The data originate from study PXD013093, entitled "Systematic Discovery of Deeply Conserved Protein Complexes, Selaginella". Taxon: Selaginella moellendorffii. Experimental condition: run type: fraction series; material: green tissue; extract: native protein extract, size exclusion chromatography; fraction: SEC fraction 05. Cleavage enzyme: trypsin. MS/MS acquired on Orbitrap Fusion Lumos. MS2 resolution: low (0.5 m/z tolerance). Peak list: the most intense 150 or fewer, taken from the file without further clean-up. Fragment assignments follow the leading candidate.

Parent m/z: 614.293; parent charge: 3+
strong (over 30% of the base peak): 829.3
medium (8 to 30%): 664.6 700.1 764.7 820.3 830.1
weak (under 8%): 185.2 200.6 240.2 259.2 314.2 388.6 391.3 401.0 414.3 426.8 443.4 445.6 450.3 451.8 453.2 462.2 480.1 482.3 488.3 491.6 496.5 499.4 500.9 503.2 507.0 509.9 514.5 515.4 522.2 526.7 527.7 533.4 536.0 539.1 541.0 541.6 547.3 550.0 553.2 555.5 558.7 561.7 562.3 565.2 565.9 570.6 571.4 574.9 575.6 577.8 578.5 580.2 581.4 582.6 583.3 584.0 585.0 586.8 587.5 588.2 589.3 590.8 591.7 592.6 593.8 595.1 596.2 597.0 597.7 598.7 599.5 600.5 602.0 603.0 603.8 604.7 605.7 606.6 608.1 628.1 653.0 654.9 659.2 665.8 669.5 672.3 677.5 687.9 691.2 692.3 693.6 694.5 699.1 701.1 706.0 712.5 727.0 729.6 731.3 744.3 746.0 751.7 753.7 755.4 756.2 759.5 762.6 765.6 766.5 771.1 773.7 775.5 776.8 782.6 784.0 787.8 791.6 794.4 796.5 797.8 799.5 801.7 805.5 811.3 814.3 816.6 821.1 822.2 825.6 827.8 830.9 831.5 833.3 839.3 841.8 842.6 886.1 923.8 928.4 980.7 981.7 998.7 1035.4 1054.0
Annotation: 664.6 = y(12)^2, 700.1 = y(13)^2, 764.7 = y(14)^2, 829.3 = y(15)^2, 553.2 = y(15)^3, 590.8 = y(16)^3, 604.7 = y(11)-H2O^2, 820.3 = y(15)-H2O^2 or y(15)-NH3^2
Leading candidate: ALEEATSSEETTESTKK [90%]
Molecular formula: C74H125N19O35; Explained intensity: 56%